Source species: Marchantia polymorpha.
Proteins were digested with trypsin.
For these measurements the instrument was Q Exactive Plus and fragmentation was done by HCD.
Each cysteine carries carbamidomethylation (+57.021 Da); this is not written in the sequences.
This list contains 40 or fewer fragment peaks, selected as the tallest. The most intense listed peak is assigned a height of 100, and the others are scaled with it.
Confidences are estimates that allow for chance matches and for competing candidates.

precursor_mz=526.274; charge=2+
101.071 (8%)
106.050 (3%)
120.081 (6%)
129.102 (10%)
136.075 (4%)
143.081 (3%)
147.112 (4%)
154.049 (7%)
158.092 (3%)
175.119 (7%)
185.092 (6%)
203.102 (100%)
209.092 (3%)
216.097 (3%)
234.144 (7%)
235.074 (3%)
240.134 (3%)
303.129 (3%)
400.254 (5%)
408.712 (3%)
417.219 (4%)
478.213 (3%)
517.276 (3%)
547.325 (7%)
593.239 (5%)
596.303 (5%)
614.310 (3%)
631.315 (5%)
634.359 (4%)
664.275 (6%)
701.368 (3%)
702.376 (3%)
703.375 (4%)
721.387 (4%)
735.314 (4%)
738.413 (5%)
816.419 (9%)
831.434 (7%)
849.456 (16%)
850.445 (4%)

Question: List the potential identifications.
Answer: {"KSLAFSSQPS": "almost certain, 99%"}

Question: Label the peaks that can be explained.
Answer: 101.071 is Q immonium | 106.050 is y1 | 120.081 is F immonium | 185.092 is y2-18 | 203.102 is y2 | 216.097 is int(SQ) | 303.129 is int(SSQ) | 400.254 is b4 | 517.276 is p-18(2+) | 547.325 is b5 | 634.359 is b6 | 703.375 is b7-18 | 721.387 is b7 | 831.434 is b8-18 | 849.456 is b8

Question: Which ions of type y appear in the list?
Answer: y1 and y2.

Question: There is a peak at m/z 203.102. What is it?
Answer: m/z 203.102 is due to y2, that is, the last 2 residues (PS), charge 1+.

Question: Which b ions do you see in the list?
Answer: b4, b5, b6, b7 and b8.

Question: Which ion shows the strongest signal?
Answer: mz=203.102; ion=y2; description=the last 2 residues (PS), charge 1+